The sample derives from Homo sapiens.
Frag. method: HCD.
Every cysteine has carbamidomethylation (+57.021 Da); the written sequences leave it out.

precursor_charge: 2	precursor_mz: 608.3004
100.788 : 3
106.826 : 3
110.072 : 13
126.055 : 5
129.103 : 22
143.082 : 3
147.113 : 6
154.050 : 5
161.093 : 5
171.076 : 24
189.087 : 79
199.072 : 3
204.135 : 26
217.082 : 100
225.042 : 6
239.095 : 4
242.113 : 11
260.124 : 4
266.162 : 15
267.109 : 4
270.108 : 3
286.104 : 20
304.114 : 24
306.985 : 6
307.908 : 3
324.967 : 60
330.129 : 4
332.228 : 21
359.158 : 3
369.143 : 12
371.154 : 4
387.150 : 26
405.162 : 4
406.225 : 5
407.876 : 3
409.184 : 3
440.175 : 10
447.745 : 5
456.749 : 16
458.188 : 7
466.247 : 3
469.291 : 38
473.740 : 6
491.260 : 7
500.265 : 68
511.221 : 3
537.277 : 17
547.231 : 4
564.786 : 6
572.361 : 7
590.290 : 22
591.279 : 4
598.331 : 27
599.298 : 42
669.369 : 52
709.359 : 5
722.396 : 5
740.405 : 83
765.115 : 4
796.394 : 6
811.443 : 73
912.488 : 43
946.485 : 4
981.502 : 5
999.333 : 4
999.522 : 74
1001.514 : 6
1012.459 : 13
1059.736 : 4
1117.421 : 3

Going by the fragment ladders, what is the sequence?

For the precursor at m/z 608.3004 in charge state 2+, the neutral mass is 1214.586 Da.

Start at 19.018 (water plus a proton) and follow the y series from the C-terminus:
y1 147.113: +128.095 = K
y2 204.135: +57.022 = G
y3 332.228: +128.093 = K
y4 469.291: +137.063 = H
y5 598.331: +129.040 = E
y6 669.369: +71.038 = A
y7 740.405: +71.036 = A
y8 811.443: +71.038 = A
y9 912.488: +101.045 = T
y10 999.522: +87.034 = S
What remains between the final y ion and the whole peptide (MH+)? 216.07 = perhaps D + T, or E + S (order unknown)

The b-ion series, read from the N-terminus, with a start of 1.007 (one proton):
b2 217.082: +216.075 = perhaps D + T, or E + S (order unknown)
b3 304.114: +87.032 = S
b4 405.162: +101.048 = T
b6 547.231: +142.069 = perhaps A + A

What the steps support is [216.075 Da]STAAAEHKGK; they leave the rest open.

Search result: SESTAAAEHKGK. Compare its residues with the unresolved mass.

SE weighs 216.075, for the gap of 216.075.
Peptide mass: 1214.589 Da (calculated).

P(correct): 99%
Interpreted peaks: 110.07 immonium H, 129.10 y_1-H2O+, 143.08 int(AA), 147.11 y_1+, 189.09 a_2+, 199.07 b_2-H2O+, 204.14 y_2+, 217.08 b_2+, 242.11 int(STA-H2O), 260.12 int(STA), 266.16 int(HK), 267.11 int(EH), 286.10 b_3-H2O+, 304.11 b_3+, 332.23 y_3+, 387.15 b_4-H2O+, 405.16 b_4+, 406.23 y_8++, 409.18 int(AAEH), 447.75 y_9-H2O++, 456.75 y_9++, 458.19 b_5-H2O+, 469.29 y_4+, 491.26 y_10-H2O++, 500.27 y_10++, 547.23 b_6+, 564.79 y_11++, 598.33 y_5+, 599.30 parent-H2O++, 669.37 y_6+, 722.40 y_7-H2O+, 740.41 y_7+, 811.44 y_8+, 912.49 y_9+, 999.52 y_10+